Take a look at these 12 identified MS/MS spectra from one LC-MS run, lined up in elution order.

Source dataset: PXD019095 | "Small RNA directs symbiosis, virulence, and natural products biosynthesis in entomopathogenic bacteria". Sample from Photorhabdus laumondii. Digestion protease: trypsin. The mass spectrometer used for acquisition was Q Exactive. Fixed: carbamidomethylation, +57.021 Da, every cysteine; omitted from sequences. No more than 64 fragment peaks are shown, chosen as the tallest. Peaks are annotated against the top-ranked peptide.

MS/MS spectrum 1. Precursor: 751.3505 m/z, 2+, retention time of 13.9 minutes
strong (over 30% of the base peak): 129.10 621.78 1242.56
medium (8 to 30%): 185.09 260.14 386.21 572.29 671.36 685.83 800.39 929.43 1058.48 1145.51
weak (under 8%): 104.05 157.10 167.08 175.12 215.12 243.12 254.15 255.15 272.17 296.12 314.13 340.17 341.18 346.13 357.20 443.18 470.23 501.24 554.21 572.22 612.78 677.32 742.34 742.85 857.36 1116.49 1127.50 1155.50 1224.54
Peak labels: Imm-M (104.05), internal-PS-CO (157.10), internal-PS-H2O (167.08), y(1) (175.12), internal-PS (185.09), b(2)-NH3 (243.12), y(2)-NH3 (255.15), b(2) (260.14), y(2) (272.17), internal-PSE-H2O (296.12), internal-PSE (314.13), b(3)-NH3 (340.17), internal-SEE (346.13), b(3) (357.20), y(3) (386.21), internal-PSEE (443.18), y(4) (501.24), internal-PSEEE (572.22), y(11)-H2O++ (612.78), y(11)++ (621.78), y(12)-NH3++ (677.32), y(12)++ (685.83), y(7) (800.39), y(8) (929.43), y(9) (1058.48), b(10) (1116.49), y(10)-H2O (1127.50), y(10) (1145.51), y(11)-H2O (1224.54), y(11) (1242.56)
Possible peptides:
1. MKPSEEEVADNPR 0.99

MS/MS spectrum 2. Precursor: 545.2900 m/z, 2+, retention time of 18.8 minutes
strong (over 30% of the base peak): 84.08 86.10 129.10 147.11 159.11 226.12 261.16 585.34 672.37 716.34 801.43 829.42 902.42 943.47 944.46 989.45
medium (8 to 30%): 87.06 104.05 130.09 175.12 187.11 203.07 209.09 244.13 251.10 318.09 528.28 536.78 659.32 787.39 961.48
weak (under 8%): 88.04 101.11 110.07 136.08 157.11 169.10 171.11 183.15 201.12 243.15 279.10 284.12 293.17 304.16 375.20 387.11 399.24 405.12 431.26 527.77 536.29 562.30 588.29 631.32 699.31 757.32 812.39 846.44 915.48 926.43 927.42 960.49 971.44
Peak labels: Imm-K-NH3 (84.08), Imm-L/I (86.10), Imm-N (87.06), Imm-K (101.11), Imm-M (104.05), y(1)-H2O (129.10), y(1)-NH3 (130.09), y(1) (147.11), y(2)-H2O (243.15), y(2)-NH3 (244.13), y(2) (261.16), b(3) (399.24), y(4) (431.26), b(4) (528.28), precursor-H2O++ (536.29), precursor-NH3++ (536.78), y(5) (562.30), a(5) (631.32), b(5) (659.32), b(6)-NH3 (699.31), b(6) (716.34), a(7) (801.43), b(7)-NH3 (812.39), b(7) (829.42), a(8) (915.48), b(8)-NH3 (926.43), b(8) (943.47), b(8) M+1 (944.46)
Possible peptides:
1. RLEEMGLNK 0.99
Further peaks fit a co-eluting peptide: VSDDSPLAER, charge 2, m/z 544.76; its peaks: y(1) (175.12), b(2) (187.11), y(2) (304.16), y(3) (375.20), y(5) (585.34), y(6) (672.37), y(7) (787.39), y(8) (902.42), y(9) (989.45)

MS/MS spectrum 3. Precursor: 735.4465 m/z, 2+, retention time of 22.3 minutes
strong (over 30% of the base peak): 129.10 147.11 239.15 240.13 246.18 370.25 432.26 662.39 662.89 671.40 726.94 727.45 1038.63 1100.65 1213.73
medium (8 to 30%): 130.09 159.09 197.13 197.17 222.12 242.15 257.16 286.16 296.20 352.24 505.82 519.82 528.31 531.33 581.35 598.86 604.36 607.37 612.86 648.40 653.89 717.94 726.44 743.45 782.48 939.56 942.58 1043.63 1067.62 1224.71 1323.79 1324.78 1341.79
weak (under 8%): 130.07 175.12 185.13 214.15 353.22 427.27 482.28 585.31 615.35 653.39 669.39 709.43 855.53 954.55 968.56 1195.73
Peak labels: y(1)-H2O (129.10), y(1)-NH3 (130.09), y(1) (147.11), Imm-W (159.09), internal-PV (197.13), internal-QL-CO (214.15), b(2)-H2O (239.15), b(2)-NH3 (240.13), internal-QL (242.15), y(2) (246.18), b(2) (257.16), internal-VW (286.16), internal-PVV (296.20), b(3)-H2O (352.24), b(3)-NH3 (353.22), b(3) (370.25), b(4) (427.27), y(3) (432.26), internal-PVVW (482.28), b(10)++ (519.82), b(5) (528.31), y(4) (531.33), internal-PVVWV (581.35), y(11)-NH3++ (598.86), y(11)++ (607.37), b(11)++ (612.86), b(6) (615.35), b(12)-H2O++ (653.39), b(12)-NH3++ (653.89), b(12)++ (662.39), y(12)-NH3++ (662.89), y(12)++ (671.40), precursor-H2O++ (726.44), precursor-H2O++ M+1 (726.94), y(6) (727.45), b(7) (743.45), b(9) (939.56), y(8) (942.58), b(10) (1038.63), y(9) (1043.63), y(10) (1100.65), y(11)-H2O (1195.73), y(11) (1213.73), b(11) (1224.71), b(12) (1323.79), b(12) M+1 (1324.78), y(12) (1341.79)
Possible peptides:
1. KQLGTSKPVVWVK 0.99

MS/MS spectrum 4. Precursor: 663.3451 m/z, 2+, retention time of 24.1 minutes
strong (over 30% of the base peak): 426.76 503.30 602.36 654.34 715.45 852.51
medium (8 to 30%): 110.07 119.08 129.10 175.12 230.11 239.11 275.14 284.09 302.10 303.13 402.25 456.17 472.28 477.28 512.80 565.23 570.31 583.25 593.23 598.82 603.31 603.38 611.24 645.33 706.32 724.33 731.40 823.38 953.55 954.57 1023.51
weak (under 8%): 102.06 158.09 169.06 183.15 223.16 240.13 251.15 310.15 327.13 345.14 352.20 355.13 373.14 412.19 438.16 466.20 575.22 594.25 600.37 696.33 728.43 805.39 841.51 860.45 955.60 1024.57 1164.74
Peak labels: a(1) (102.06), Imm-H (110.07), y(1)-NH3 (158.09), b(2)-H2O (169.06), y(1) (175.12), internal-HI-CO (223.16), internal-TH (239.11), internal-HI (251.15), b(3)-H2O (284.09), b(3) (302.10), internal-ATH (310.15), a(4) (345.14), internal-THI (352.20), b(4)-H2O (355.13), b(4) (373.14), y(3) (402.25), y(7)++ (426.76), b(5)-H2O (456.17), y(8)++ (477.28), y(4) (503.30), y(9)++ (512.80), y(10)++ (570.31), a(6) (583.25), b(6)-H2O (593.23), b(6)-H2O M+1 (594.25), y(11)++ (598.82), y(5) (602.36), y(5) M+1 (603.38), b(6) (611.24), precursor-H2O++ (654.34), a(7) (696.33), b(7)-H2O (706.32), y(6) (715.45), b(7) (724.33), b(8)-H2O (805.39), y(7) (852.51), y(8) (953.55), y(8) M+1 (954.57)
Possible peptides:
1. EGDATHIVTNLR 0.99
Further peaks fit a co-eluting peptide: TQNVDHQPIIIQKPIDK, charge 3, m/z 663.04; its peaks: b(2) (230.11), y(4) (472.28), y(5) (600.37), y(6) (728.43), b(7) (823.38), y(7) (841.51), y(10) (1164.74)

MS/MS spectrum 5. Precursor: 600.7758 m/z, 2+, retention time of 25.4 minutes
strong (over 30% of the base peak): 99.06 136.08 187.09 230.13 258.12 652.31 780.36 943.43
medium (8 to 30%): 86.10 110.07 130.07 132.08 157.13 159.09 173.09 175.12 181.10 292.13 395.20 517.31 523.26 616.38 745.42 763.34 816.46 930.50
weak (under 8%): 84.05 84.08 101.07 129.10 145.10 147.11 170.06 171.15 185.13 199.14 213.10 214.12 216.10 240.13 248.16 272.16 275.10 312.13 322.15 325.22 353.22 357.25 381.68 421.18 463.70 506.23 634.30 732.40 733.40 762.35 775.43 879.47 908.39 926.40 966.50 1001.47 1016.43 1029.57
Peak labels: Imm-E-H2O (84.05), Imm-Q (101.07), Imm-Y (136.08), Imm-W (159.09), y(1) (175.12), a(2) (230.13), b(2) (258.12), internal-YQ (292.13), y(6)-H2O++ (381.68), y(3) (395.20), b(3) (421.18), y(7)-NH3++ (463.70), y(4)-NH3 (506.23), y(4) (523.26), y(5)-H2O (634.30), y(5) (652.31), y(6)-H2O (762.35), y(6)-NH3 (763.34), y(6) (780.36), y(7)-NH3 (926.40), y(7) (943.43)
Possible peptides:
1. AWYQEQGYR 0.99

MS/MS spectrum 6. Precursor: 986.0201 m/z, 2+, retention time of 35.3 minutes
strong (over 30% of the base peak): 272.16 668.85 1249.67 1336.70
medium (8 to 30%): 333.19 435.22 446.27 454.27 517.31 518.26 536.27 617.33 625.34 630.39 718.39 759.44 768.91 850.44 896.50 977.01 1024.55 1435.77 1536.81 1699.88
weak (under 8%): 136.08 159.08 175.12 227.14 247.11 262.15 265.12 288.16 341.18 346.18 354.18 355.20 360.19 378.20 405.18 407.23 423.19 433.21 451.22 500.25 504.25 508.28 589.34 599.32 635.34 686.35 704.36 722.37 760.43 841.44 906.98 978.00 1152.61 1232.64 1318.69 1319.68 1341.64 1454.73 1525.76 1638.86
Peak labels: Imm-Y (136.08), b(2) (159.08), y(1) (175.12), internal-YT-H2O (247.11), y(2) (262.15), internal-YT (265.12), b(3) (272.16), internal-TVS (288.16), y(3) (333.19), internal-PQQ (354.18), internal-IYT-H2O (360.19), internal-IYT (378.20), a(4) (407.23), b(4) (435.22), y(4) (446.27), internal-YTVS (451.22), a(5) (508.28), y(5) (517.31), b(5)-H2O (518.26), b(5) (536.27), b(6)-H2O (617.33), y(11)++ (625.34), y(6) (630.39), b(6) (635.34), y(12)++ (668.85), b(7)-H2O (704.36), y(13)++ (718.39), b(7) (722.37), y(7) (759.44), y(7) M+1 (760.43), y(14)++ (768.91), y(15)-H2O++ (841.44), y(15)++ (850.44), y(8) (896.50), y(16)++ (906.98), precursor-H2O++ (977.01), y(9) (1024.55), y(10) (1152.61), y(11)-NH3 (1232.64), y(11) (1249.67), y(12)-H2O (1318.69), y(12)-NH3 (1319.68), y(12) (1336.70), b(12) (1341.64), y(13) (1435.77), b(13) (1454.73), b(14) (1525.76), y(14) (1536.81), b(15) (1638.86), y(15) (1699.88)
Possible peptides:
1. SAIYTVSPQQHELALASR 0.99

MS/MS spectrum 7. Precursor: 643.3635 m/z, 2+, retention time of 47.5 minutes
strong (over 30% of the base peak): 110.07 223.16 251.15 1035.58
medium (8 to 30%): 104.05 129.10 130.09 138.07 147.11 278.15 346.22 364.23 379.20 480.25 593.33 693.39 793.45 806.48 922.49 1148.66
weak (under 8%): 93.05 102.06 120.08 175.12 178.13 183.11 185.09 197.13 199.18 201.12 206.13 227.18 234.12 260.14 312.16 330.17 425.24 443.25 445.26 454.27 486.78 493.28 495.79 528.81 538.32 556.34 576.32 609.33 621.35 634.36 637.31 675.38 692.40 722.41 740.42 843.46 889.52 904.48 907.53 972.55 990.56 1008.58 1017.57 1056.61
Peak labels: Imm-E (102.06), Imm-M (104.05), Imm-H (110.07), y(1)-H2O (129.10), y(1)-NH3 (130.09), y(1) (147.11), internal-TV-H2O (183.11), internal-LL-CO (199.18), internal-TV (201.12), a(2) (223.16), internal-LL (227.18), b(2) (251.15), y(2)-H2O (260.14), y(2) (278.15), internal-ETV-H2O (312.16), internal-ETV (330.17), b(3)-H2O (346.22), b(3) (364.23), y(3) (379.20), internal-LETV (443.25), b(8)-H2O++ (445.26), b(8)++ (454.27), y(4) (480.25), b(4) (493.28), b(9)-H2O++ (495.79), b(5)-H2O (576.32), y(5) (593.33), precursor-H2O++ (634.36), b(6)-H2O (675.38), y(6) (692.40), b(6) (693.39), y(7) (793.45), b(7) (806.48), b(8)-H2O (889.52), y(8)-H2O (904.48), b(8) (907.53), y(8) (922.49), b(9)-H2O (990.56), b(9) (1008.58), y(9)-H2O (1017.57), y(9) (1035.58), y(10) (1148.66)
Possible peptides:
1. HLLETVLTTMK 0.99

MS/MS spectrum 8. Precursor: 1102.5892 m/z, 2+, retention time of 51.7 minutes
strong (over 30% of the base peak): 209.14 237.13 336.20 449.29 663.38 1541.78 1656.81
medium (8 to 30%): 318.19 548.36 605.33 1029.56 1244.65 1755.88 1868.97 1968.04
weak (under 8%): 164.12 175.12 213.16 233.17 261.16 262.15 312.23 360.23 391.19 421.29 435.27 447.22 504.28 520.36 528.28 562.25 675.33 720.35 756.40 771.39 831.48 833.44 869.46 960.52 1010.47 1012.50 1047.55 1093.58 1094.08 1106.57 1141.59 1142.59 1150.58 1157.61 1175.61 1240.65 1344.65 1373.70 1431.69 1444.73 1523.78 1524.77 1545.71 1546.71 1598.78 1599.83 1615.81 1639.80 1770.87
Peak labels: y(1) (175.12), a(2) (209.14), internal-VI (213.16), b(2) (237.13), y(2) (262.15), internal-VVI (312.23), b(3)-H2O (318.19), b(3) (336.20), y(3) (391.19), a(4) (421.29), b(4) (449.29), y(4) (504.28), a(5) (520.36), b(5) (548.36), y(5) (605.33), b(6) (663.38), y(6) (720.35), y(14)++ (771.39), b(8) (831.48), y(7) (833.44), b(9) (960.52), y(9) (1029.56), b(10) (1047.55), precursor-H2O++ (1093.58), precursor-NH3++ (1094.08), y(10) (1157.61), b(11) (1175.61), y(11) (1244.65), y(12) (1373.70), y(13) (1444.73), y(14)-H2O (1523.78), y(14)-NH3 (1524.77), y(14) (1541.78), b(15) (1599.83), y(15) (1656.81), y(16) (1755.88), y(17) (1868.97), y(18) (1968.04)
Possible peptides:
1. HVVIVDPAESQPVLDTLESR 0.90

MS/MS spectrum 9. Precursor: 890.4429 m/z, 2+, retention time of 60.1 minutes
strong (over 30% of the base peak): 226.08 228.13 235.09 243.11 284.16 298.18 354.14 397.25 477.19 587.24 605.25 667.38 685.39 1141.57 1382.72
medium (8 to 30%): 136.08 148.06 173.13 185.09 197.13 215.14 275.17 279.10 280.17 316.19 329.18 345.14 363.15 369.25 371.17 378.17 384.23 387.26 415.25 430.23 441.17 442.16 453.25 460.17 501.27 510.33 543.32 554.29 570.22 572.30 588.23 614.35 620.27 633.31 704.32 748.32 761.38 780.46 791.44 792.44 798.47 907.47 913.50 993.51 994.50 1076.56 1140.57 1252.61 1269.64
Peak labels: Imm-Y (136.08), y(1) (148.06), b(2)-H2O (197.13), b(2) (215.14), internal-VQ (228.13), y(2) (235.09), internal-QN (243.11), internal-DY (279.10), b(3)-H2O (298.18), b(3) (316.19), internal-TVQ (329.18), y(3)-H2O (345.14), y(3) (363.15), internal-QNQ (371.17), internal-DYV (378.17), internal-QAAI (384.23), a(4) (387.26), b(4)-H2O (397.25), b(4) (415.25), internal-TTVQ (430.23), y(4)-NH3 (460.17), y(4) (477.19), b(5) (543.32), y(5)-H2O (587.24), y(5)-NH3 (588.23), y(5) (605.25), b(6) (614.35), b(7)-H2O (667.38), b(7) (685.39), y(6) (704.32), b(8)-H2O (780.46), b(8) (798.47), b(9) (913.50), b(10) (1076.56)
Possible peptides:
1. ITTVQAAIDYVQNQSE 0.99
Further peaks fit a co-eluting peptide: SPVIIQFSNGGAAFIAGK, charge 2, m/z 888.99; its peaks: b(2) (185.09), y(3) (275.17), b(3) (284.16), b(5) (510.33), y(9) (791.44)

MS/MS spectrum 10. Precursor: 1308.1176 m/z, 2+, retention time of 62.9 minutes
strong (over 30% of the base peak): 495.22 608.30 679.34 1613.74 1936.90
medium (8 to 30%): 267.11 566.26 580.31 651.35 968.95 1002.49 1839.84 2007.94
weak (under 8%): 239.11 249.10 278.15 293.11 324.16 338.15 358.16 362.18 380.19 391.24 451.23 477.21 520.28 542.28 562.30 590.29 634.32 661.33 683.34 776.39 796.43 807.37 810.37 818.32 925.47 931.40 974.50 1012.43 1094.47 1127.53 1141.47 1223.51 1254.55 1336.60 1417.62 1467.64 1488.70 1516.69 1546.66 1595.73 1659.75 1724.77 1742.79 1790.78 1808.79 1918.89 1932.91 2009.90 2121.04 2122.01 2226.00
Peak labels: a(2) (239.11), b(2)-H2O (249.10), b(2) (267.11), y(2) (278.15), internal-YE (293.11), internal-PPE (324.16), internal-ELD (358.16), b(3)-H2O (362.18), b(3) (380.19), y(3) (391.24), b(4)-H2O (477.21), b(4) (495.22), y(4) (520.28), a(5) (580.31), b(5)-H2O (590.29), b(5) (608.30), a(6) (651.35), b(6)-H2O (661.33), b(6) (679.34), y(5) (683.34), b(7) (776.39), y(6) (796.43), y(13)++ (807.37), y(7) (925.47), y(16)++ (968.95), a(9) (974.50), b(9) (1002.49), y(9) (1127.53), b(13) (1488.70), y(12) (1516.69), y(13)-H2O (1595.73), y(13) (1613.74), y(14)-H2O (1724.77), y(14) (1742.79), y(15) (1839.84), y(16)-H2O (1918.89), y(16) (1936.90), y(17) (2007.94)
Possible peptides:
1. HELDIAPPEPPYESDEIYELMK 0.99

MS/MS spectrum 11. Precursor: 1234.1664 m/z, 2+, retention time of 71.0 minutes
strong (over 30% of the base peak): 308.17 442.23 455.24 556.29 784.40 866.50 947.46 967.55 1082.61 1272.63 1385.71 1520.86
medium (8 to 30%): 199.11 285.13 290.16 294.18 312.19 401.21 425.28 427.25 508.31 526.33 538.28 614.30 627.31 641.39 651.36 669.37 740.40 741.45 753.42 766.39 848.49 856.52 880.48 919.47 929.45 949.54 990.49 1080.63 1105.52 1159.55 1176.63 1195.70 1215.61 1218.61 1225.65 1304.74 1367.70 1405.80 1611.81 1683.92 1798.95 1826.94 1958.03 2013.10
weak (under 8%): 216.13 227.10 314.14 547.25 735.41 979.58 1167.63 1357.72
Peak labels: y(2)-H2O (199.11), internal-SK (216.13), internal-PE (227.10), internal-HF (285.13), b(3)-H2O (290.16), b(3) (308.17), y(3)-H2O (312.19), internal-PES (314.14), y(4)-H2O (425.28), a(4) (427.25), internal-PESK (442.23), b(4) (455.24), y(5)-H2O (526.33), b(5)-H2O (538.28), b(5) (556.29), y(6) (641.39), b(6)-H2O (651.36), b(6) (669.37), b(7)-H2O (766.39), b(7) (784.40), y(8) (856.52), a(8) (919.47), b(8)-H2O (929.45), b(8) (947.46), y(9)-H2O (967.55), y(10) (1082.61), b(10) (1159.55), b(21)-H2O++ (1167.63), b(21)++ (1176.63), y(11) (1195.70), precursor-NH3++ (1225.65), b(11) (1272.63), a(12) (1357.72), b(12)-H2O (1367.70), b(12) (1385.71), y(13)-H2O (1405.80), y(14) (1520.86), b(14) (1611.81), y(15) (1683.92), y(16) (1798.95), b(16) (1826.94), y(18) (2013.10)
Possible peptides:
1. GLHFTLDYPDLLPESKPTILTP 0.99

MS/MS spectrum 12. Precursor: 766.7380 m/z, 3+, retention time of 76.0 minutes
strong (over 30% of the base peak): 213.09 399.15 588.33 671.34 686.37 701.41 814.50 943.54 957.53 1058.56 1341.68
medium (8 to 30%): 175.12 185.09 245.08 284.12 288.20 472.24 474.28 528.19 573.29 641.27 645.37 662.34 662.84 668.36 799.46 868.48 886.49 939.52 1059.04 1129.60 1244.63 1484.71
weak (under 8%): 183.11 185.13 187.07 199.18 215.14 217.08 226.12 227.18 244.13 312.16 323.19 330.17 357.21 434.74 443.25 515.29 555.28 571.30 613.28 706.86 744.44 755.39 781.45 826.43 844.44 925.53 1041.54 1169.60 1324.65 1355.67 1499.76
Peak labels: y(1) (175.12), internal-PD-CO (185.09), internal-DA (187.07), internal-LL-CO (199.18), internal-PD (213.09), internal-TL (215.14), internal-DT (217.08), b(2)-H2O (226.12), internal-LL (227.18), b(2) (244.13), internal-DE (245.08), internal-APD (284.12), y(2) (288.20), internal-IDT-H2O (312.16), internal-IDT (330.17), b(3) (357.21), internal-PDAD (399.15), b(8)-H2O++ (434.74), internal-IDTL (443.25), b(4) (472.24), y(3) (474.28), internal-PDADE (528.19), b(5)-H2O (555.28), y(4)-NH3 (571.30), b(5) (573.29), y(4) (588.33), internal-PDADEL (641.27), y(11)-H2O++ (662.34), y(11)-NH3++ (662.84), b(6)-H2O (668.36), y(11)++ (671.34), b(6) (686.37), y(5) (701.41), y(12)++ (706.86), b(7)-H2O (781.45), b(7) (799.46), y(6) (814.50), b(8)-H2O (868.48), b(8) (886.49), y(7)-H2O (925.53), b(9)-H2O (939.52), y(7) (943.54), b(9) (957.53), y(8)-NH3 (1041.54), y(8) (1058.56), y(9) (1129.60), b(11) (1169.60), y(10) (1244.63), y(11)-NH3 (1324.65), y(11) (1341.68), b(13) (1355.67), b(14) (1484.71), y(13) (1499.76)
Possible peptides:
1. DKIDTLLSAPDADELINWLR 0.99